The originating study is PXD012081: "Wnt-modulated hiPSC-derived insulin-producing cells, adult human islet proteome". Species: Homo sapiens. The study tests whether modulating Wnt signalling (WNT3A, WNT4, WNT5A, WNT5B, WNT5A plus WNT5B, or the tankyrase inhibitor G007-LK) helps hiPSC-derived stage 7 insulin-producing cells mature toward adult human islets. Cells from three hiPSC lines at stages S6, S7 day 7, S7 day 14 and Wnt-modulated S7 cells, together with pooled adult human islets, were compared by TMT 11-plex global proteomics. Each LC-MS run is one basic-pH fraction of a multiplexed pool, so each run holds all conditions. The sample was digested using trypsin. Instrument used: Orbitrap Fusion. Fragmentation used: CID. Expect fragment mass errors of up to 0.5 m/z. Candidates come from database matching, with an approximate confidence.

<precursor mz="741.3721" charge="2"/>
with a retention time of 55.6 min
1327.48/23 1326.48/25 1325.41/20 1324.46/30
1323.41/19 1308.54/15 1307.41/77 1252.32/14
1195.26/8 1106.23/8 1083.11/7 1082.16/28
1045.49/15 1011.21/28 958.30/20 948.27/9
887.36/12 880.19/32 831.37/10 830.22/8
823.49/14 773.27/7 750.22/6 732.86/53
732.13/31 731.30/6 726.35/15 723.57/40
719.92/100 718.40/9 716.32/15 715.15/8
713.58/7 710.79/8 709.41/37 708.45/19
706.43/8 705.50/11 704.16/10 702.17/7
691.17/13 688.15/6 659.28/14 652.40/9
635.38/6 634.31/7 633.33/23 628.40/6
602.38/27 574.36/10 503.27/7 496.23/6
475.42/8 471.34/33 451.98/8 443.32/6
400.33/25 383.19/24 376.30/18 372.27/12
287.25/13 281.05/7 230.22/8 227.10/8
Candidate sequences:
1. [+229.1629]-GLAMGGGGGASFDR | 0.99
PTMs: a TMT 6/10/11-plex tag on the N-terminus
Formula: C59[13C]4H101N18[15N]O20S
Theoretical neutral mass: 1480.7296 Da
Intensity explained: 47%
Backbone bonds with an ion: 12 of 13
Protein: Heterogeneous nuclear ribonucleoprotein M (HNRNPM, P52272)
Position in protein: 608-621
Precursor neutral mass: 1480.730 Da
Cleavage: one end was not made by the enzyme
Assigned peaks: y6 652.40; y7 +G 709.41; y9 +GG 823.49; y10 +G 880.19; y11 +M 1011.21; y12 +A 1082.16; y13 +L 1195.26; b1 +[+229.1629]-G 287.25; b2 +L 400.33; b3 +A 471.34; b4 +M 602.38; b5 +G 659.28; b6 +G 716.32; b7 +G 773.27; b8 +G 830.22; b9 +G 887.36; b10 +A 958.30; b11 +S 1045.49; b13 +FD 1307.41; y7-H2O 691.17; a2 372.27; a3 443.32; a4 574.36; a6 688.15; precursor-H2O++ 732.13; y12 isotope 1083.11; b13 isotope 1308.54